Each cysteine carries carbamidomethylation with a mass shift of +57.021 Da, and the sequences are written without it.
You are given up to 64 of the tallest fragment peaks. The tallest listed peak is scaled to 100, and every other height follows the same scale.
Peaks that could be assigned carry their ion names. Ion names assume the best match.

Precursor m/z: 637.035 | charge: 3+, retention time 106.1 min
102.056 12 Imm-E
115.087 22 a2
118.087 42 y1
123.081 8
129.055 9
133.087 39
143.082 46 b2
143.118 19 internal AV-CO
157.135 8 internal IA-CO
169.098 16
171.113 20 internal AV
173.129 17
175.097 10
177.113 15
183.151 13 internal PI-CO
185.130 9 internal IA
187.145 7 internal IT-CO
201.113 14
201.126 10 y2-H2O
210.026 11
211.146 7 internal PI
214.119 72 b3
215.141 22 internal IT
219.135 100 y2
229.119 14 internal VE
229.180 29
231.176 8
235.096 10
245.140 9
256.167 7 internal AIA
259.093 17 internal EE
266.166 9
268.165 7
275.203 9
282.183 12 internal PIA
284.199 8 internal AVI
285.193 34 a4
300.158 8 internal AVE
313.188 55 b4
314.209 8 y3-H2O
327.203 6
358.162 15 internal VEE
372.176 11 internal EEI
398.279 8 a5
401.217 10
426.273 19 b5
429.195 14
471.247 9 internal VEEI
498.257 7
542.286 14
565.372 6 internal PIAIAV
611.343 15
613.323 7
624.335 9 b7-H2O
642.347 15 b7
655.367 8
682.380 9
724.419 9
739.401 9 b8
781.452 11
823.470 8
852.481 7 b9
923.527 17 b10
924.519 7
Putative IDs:
* AAAVITDPIAIAVEEILTV (very strong)
Molecular formula: C87H149N19O28 | Calculated monoisotopic mass: 1908.0819 Da | Explained intensity: 67% | Bonds covered: 10 of 18 | Measured neutral mass: 1908.083 Da | Peptide ends: one end was not made by the enzyme

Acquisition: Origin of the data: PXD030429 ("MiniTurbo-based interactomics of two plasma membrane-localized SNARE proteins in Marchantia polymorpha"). Sampled organism(s): Marchantia polymorpha. The proteins had been digested by trypsin. Instrument: Q Exactive (fragmentation by HCD).